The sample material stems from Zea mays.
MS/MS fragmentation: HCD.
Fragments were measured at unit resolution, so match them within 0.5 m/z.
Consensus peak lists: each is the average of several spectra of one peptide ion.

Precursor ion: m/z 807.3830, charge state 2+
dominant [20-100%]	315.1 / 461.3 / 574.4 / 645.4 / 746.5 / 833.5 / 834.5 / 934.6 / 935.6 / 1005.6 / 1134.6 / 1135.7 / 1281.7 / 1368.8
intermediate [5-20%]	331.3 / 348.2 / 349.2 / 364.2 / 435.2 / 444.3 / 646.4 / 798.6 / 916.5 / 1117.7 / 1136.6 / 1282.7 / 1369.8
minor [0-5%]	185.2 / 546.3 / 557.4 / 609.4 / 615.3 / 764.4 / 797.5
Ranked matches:
- MNSFEATSTAISQAR | 0.99
PTMs: none; Calculated monoisotopic mass: 1612.7515 Da; Share of listed intensity explained: 91%; Order taken from the database: M1-N2, S12-R15
Fragment assignments:
315.1 → b3-H2O
444.3 → y4-NH3
461.3 → y4
557.4 → y5-NH3
574.4 → y5
609.4 → b5
645.4 → y6
646.4 → y6 M+1
746.5 → y7
764.4 → b7-NH3
798.6 → p-H2O^2+
833.5 → y8
834.5 → y8 M+1
916.5 → y9-H2O
934.6 → y9
935.6 → y9 M+1
1005.6 → y10
1117.7 → y11-NH3
1134.6 → y11
1135.7 → y11 M+1
1281.7 → y12
1282.7 → y12 M+1
1368.8 → y13
1369.8 → y13 M+1